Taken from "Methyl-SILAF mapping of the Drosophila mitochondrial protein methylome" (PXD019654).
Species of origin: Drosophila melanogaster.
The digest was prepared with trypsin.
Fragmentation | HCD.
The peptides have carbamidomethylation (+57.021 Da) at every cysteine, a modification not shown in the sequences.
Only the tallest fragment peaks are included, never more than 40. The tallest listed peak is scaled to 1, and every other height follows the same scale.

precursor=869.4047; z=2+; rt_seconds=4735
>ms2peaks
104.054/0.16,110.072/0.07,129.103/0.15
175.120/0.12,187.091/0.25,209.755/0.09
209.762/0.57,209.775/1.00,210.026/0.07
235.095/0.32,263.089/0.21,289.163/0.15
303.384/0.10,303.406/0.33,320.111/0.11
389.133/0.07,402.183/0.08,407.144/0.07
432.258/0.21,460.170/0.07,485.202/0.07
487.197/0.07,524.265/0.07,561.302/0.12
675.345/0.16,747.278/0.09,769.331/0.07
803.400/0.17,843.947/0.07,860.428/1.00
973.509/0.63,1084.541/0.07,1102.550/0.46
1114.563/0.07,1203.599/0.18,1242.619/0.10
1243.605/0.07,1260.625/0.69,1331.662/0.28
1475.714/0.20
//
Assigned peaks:
y8+	860.428
y12+	1260.625
y9+	973.509
y10+	1102.550
a2+	235.095
y13+	1331.662
y4+	432.258
b2+	263.089
y15+	1475.714
y11+	1203.599
y7+	803.400
imm. M	104.054
y6+	675.345
y1+	175.120
y5+	561.302
b3+	320.111
y12-H2O+	1242.619
b8-H2O+	747.278
y10-H2O+	1084.541
y12-NH3+	1243.605
b5-H2O+	460.170
b4-H2O+	389.133
b4+	407.144
Best match: MMGSAGTEIGQNEGSLR
P(correct): 99%
Modified residues: none | Share of listed intensity explained: 63% | Bonds covered: 13 of 16 | Protein match: SAM50-like protein CG7639 (CG7639, Q9V784) | Residues: 106-122 | Taxon: Drosophila melanogaster | Residues the ladder does not order: G14-L16